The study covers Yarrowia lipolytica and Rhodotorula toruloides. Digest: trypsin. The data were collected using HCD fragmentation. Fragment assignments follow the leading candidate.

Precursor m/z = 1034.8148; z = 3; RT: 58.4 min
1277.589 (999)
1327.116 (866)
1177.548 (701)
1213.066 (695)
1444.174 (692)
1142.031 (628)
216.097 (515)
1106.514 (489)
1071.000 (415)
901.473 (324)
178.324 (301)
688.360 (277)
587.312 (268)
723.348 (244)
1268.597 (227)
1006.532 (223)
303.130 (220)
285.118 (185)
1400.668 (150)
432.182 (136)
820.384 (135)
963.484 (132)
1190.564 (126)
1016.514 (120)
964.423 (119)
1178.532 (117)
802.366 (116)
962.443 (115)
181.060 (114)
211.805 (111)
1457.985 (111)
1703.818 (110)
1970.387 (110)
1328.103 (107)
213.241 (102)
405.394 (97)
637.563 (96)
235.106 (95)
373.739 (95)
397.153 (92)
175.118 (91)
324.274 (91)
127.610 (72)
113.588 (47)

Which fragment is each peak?
175.118 -> y1 | 587.312 -> y5 | 688.360 -> y6 | 901.473 -> y9 | 1016.514 -> y10 | 1190.564 -> y12 | 723.348 -> y15^2 | 964.423 -> y21^2 | 1071.000 -> y24^2 | 1106.514 -> y25^2 | 1142.031 -> y26^2 | 1177.548 -> y27^2 | 1213.066 -> y28^2 | 1277.589 -> y29^2 | 1327.116 -> y30^2 | 1400.668 -> y31^2 | 1444.174 -> y32^2 | 216.097 -> b2 | 303.130 -> b3 | 820.384 -> b8 | 962.443 -> b10 | 1268.597 -> y29-H2O^2 | 285.118 -> b3-H2O | 432.182 -> b4-H2O | 802.366 -> b8-H2O | 235.106 -> internal SF

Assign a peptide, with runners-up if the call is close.
SQSFVEAAAAAAASHGGGSPSASSDGGVTPSVER
P(correct): 99%

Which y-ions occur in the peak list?
y1, y5, y6, y9, y10, y12, y15, y21, y24, y25, y26, y27, y28, y29, y30, y31 and y32.

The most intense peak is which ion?
m/z 1277.589 corresponds to y29^2, i.e. the last 29 residues (EAAAAAAASHGGGSPSASSDGGVTPSVER), charge 2+.

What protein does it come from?
BY PROTMAP: gi|472585499|gb|EMS23053.1| HSP20-like chaperone domain protein [Rhodosporidium toruloides NP11] gi|647399387|emb|CDR44125.1| RHTO0S09e00144g1_1 [Rhodosporidium toruloides] (FGENESH: predicted gene_11.334, A0A0K3CMR5, Rhodotorula toruloides), residues 763 to 796; it is shared, with other genes numbering 1.